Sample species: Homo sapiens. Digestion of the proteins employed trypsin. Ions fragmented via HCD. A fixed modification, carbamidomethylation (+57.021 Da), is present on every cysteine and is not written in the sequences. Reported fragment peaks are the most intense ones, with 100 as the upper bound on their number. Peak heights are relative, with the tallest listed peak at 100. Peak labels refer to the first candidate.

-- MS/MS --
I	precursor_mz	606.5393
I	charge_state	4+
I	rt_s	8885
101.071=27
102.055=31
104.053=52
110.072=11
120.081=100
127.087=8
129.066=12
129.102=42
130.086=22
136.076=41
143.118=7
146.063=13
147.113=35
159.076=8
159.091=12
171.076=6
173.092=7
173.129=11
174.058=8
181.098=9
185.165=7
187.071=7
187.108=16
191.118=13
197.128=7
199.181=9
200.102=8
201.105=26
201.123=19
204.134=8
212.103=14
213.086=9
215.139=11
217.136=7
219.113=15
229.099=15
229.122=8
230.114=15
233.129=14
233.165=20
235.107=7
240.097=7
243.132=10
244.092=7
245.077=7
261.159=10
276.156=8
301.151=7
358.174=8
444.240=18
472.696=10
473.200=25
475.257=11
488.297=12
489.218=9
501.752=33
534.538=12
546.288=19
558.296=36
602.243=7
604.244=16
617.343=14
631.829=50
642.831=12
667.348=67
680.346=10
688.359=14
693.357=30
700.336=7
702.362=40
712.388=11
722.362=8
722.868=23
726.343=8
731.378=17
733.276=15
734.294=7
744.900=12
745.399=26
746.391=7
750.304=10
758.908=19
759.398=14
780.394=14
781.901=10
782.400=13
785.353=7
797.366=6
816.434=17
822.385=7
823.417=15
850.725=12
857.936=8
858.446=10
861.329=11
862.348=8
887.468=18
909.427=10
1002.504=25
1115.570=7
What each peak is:
- 101.071: imm. Q
- 102.055: imm. E
- 104.053: imm. M
- 120.081: imm. F
- 129.102: y(1)-H2O
- 130.086: y(1)-NH3
- 136.076: imm. Y
- 147.113: y(1)
- 159.076: int(DA-CO)
- 187.071: int(DA)
- 191.118: int(AF-CO)
- 200.102: int(QA)
- 201.105: a(2)
- 212.103: int(QT-H2O)
- 219.113: int(AF)
- 229.099: b(2)
- 230.114: int(QT)
- 245.077: int(DE)
- 261.159: y(2)
- 301.151: int(TQA)
- 358.174: int(PPY)
- 444.240: y(8)²⁺
- 473.200: int(PPYD)
- 488.297: y(4)
- 489.218: b(4)
- 501.752: y(9)²⁺
- 558.296: y(10)²⁺
- 602.243: int(PPYDE)
- 604.244: b(5)
- 617.343: y(5)
- 631.829: y(11)²⁺
- 667.348: y(12)²⁺
- 722.362: y(13)-H2O²⁺
- 722.868: y(13)-NH3²⁺
- 731.378: y(13)²⁺
- 745.399: y(6)
- 781.901: y(14)²⁺
- 782.400: y(14)²⁺ isotope
- 816.434: y(7)
- 887.468: y(8)
- 1002.504: y(9)
- 1115.570: y(10)
Peptide candidates:
1. MPPYDEQTQAFIDAAQEARNK (99%)
PTMs: none | Molecular formula: C104H159N29O36S | Error: +2.4 ppm | Bonds covered: 16 of 20 | Protein's organism: Homo sapiens | Observed mass: 2422.128 Da